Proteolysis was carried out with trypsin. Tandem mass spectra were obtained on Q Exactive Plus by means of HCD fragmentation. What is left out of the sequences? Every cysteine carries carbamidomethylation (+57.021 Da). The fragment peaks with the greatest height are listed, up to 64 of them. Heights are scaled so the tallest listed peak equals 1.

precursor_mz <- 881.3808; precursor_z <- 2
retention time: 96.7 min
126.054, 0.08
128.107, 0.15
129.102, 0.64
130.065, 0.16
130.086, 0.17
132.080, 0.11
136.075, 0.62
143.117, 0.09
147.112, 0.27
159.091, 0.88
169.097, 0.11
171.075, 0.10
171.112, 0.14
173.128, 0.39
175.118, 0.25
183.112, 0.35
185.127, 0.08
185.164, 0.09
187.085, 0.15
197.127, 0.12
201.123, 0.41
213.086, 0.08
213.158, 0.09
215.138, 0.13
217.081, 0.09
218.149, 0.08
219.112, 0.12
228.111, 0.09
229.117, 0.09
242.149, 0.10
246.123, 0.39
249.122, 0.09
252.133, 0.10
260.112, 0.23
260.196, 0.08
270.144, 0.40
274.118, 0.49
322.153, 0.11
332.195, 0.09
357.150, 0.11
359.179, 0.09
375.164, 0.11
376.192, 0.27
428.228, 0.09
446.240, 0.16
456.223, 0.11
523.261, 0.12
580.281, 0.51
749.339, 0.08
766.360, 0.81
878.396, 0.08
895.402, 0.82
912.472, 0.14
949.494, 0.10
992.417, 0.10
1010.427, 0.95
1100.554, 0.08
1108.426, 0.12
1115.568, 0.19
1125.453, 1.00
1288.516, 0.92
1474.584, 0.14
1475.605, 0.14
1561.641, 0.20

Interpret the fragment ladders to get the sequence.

A neutral mass of 1760.747 Da follows from the precursor at m/z 881.3808 with charge 2+.

y ions in order from the C-terminus, measured from water plus a proton (19.018):
y1 175.118: +156.100 = R
y3 376.192: +201.074 = possibly N + S
y4 523.261: +147.069 = F
y5 580.281: +57.020 = G
y6 766.360: +186.079 = W
y7 895.402: +129.042 = E
y8 1010.427: +115.025 = perhaps D
y9 1125.453: +115.026 = D
y10 1288.516: +163.063 = Y
y11 1474.584: +186.068 = W
Intact peptide (MH+) less the final y ion: 287.17 = a stretch of undetermined residues

So far the sequence reads (287.17 Da)WYD(115.025 Da)EWGF(201.074 Da)R, with masses in place of the unread parts.

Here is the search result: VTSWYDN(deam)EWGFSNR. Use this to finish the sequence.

287.17 = VTS (calculated 287.148)
115.025 = N(deam) (calculated 115.027)
201.074 = SN (calculated 201.075)
The peptide's calculated mass is 1760.743 Da.

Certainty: almost certain
Peak assignments:
1125.453  y9
1010.427  y8
1288.516  y10
159.091  Imm-W
895.402  y7
766.360  y6
136.075  Imm-Y
580.281  y5
274.118  int(SW)
201.123  b2
270.144  b3-H2O
246.123  int(SW-CO)
173.128  a2
183.112  b2-H2O
376.192  y3
175.118  y1
1474.584  y11
523.261  y4
1108.426  y9-NH3
375.164  int(TSW)
456.223  b4-H2O
992.417  y8-H2O
749.339  y6-NH3